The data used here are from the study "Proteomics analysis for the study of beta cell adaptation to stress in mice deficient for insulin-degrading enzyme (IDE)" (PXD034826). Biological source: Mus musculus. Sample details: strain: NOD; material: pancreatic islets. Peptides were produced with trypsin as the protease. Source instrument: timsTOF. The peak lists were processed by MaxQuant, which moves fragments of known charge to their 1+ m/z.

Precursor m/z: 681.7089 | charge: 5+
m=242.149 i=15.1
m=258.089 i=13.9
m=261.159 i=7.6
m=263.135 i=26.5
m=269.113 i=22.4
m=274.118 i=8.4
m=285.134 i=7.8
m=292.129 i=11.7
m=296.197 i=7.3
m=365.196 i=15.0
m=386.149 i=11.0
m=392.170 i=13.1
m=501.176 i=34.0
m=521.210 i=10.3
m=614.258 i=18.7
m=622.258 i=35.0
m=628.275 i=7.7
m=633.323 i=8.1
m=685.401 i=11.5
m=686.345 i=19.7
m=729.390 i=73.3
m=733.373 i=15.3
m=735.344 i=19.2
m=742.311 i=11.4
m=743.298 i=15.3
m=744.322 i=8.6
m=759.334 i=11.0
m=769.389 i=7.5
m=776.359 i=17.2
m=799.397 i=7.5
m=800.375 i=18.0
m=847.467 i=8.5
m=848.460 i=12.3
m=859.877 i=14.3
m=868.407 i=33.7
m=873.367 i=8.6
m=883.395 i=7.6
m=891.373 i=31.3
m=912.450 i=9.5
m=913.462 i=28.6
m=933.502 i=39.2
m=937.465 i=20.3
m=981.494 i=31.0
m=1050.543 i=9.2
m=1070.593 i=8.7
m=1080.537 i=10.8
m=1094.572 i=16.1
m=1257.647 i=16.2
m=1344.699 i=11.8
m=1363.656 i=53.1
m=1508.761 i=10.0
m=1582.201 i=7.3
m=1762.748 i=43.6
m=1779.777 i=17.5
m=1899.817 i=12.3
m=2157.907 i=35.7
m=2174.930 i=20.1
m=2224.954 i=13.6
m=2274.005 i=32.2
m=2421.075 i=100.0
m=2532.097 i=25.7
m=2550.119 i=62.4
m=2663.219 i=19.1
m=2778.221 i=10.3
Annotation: nothing assigned
Proposed sequence: unassigned
Measured neutral mass: 3403.508 Da